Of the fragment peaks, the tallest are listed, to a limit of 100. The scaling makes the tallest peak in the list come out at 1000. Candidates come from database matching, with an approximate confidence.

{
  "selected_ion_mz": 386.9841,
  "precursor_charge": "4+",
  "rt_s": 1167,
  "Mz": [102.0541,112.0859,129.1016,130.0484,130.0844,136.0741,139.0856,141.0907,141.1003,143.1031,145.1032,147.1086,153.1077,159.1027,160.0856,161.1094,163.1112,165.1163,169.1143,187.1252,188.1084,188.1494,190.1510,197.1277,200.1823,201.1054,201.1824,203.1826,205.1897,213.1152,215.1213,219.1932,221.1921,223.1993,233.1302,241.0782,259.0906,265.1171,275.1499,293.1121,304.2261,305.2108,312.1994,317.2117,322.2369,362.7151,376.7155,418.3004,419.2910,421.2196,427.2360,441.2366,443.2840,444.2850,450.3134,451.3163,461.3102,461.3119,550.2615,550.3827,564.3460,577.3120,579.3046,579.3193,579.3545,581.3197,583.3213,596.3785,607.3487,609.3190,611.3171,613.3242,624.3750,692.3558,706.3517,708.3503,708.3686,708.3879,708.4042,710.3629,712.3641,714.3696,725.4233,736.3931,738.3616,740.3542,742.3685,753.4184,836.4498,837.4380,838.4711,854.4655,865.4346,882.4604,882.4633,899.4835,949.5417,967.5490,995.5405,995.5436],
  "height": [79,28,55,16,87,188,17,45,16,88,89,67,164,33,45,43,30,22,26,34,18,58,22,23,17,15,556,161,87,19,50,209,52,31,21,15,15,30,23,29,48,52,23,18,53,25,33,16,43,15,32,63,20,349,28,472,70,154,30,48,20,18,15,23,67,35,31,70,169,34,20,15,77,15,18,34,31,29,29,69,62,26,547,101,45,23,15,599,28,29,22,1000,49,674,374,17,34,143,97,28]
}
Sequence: [iTRAQ8plex]-RYEEIVK[iTRAQ8plex] (prob. 99%)
Mods: an iTRAQ 8-plex tag on the N-terminus and an iTRAQ 8-plex tag on K7; Backbone bonds with an ion: 6 of 6; Source protein: Elongation factor 1-alpha 1 (Eef1a1, P10126); Organism: Mus musculus; Neutral mass: 1543.907 Da
Peaks accounted for: {"immonium E": 102.0541, "immonium R-NH3": 112.0859, "immonium Y": 136.0741, "tag ion": 305.2108, "y1": 451.3163, "b1": 461.3119, "y2": 550.3827, "a2": 596.3785, "b2-NH3": 607.3487, "b2": 624.3750, "a3": 725.4233, "b3-NH3": 736.3931, "b3": 753.4184, "a4": 854.4655, "b4-NH3": 865.4346, "b4": 882.4633, "a5": 967.5490, "b5": 995.5436}

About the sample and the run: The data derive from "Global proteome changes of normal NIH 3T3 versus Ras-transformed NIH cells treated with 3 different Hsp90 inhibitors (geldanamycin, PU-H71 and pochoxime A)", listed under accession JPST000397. The sample originates from Mus musculus. Sample conditions: material: cultured fibroblast cells; time: 24 h treatment; medium: DMEM with 10% fetal bovine serum; mixed in run: normal NIH-3T3 and Ras-transformed NIH-3T3 cells treated with vehicle (DMSO), geldanamycin, PU-H71 or pochoxime A. Proteolysis was carried out with trypsin. Spectrometer: TripleTOF 5600.